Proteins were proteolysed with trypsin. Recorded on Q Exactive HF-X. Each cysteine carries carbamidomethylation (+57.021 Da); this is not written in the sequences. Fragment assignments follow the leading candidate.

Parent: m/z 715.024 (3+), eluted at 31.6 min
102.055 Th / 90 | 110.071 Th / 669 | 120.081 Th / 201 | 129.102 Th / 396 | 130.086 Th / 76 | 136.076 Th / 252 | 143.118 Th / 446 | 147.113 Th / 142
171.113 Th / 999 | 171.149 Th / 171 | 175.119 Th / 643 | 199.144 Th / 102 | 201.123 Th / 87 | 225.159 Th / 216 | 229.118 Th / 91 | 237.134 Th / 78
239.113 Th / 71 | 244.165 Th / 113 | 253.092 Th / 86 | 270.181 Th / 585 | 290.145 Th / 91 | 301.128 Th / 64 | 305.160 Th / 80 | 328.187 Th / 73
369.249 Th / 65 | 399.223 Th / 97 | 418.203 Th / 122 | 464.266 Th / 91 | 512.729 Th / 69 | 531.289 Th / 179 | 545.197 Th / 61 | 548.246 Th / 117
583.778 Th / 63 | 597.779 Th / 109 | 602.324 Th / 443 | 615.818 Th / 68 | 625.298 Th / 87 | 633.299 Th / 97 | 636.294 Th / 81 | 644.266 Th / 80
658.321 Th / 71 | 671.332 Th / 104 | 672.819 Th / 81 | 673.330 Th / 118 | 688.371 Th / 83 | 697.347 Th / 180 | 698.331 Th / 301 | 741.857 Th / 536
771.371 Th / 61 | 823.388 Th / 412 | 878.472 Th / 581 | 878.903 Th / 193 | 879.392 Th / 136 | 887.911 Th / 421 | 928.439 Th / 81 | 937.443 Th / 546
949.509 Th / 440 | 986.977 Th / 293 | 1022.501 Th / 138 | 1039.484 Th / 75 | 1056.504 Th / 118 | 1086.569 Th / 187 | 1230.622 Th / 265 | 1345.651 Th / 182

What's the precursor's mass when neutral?
The calculation (m/z − 1.00728) × 3 returns 2142.050 Da.

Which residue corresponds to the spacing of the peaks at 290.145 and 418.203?
Spacing 128.058 -> glutamine (Q), residue mass 128.059.

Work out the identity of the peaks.
175.119 [y1] | 290.145 [y2] | 418.203 [y3] | 531.289 [y4] | 602.324 [y5] | 878.472 [y7] | 949.509 [y8] | 1086.569 [y9] | 1230.622 [y11] | 615.818 [y11++] | 1345.651 [y12] | 673.330 [y12++] | 741.857 [y13++] | 823.388 [y14++] | 887.911 [y15++] | 937.443 [y16++] | 625.298 [y16+++] | 986.977 [y17++] | 658.321 [y17+++] | 1022.501 [y18++] | 171.113 [b2] | 270.181 [b3] | 369.249 [b4] | 597.779 [b11++] | 633.299 [b12++] | 771.371 [b14++] | 878.903 [y15-H2O++] | 879.392 [y15-NH3++] | 928.439 [y16-H2O++] | 1039.484 [b10-H2O] | 143.118 [a2] | 171.149 [VV-CO internal] | 199.144 [VV internal] | 201.123 [VE-CO internal] | 229.118 [VE internal] | 253.092 [HD internal] | 301.128 [YH internal] | 328.187 [VVE internal] | 399.223 [AVVE internal] | 545.197 [EYHD internal] | 102.055 [imm(E)] | 110.071 [imm(H)] | 136.076 [imm(Y)]

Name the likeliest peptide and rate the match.
VAVVEYHDGSHAYLALQDR
Probability: 0.99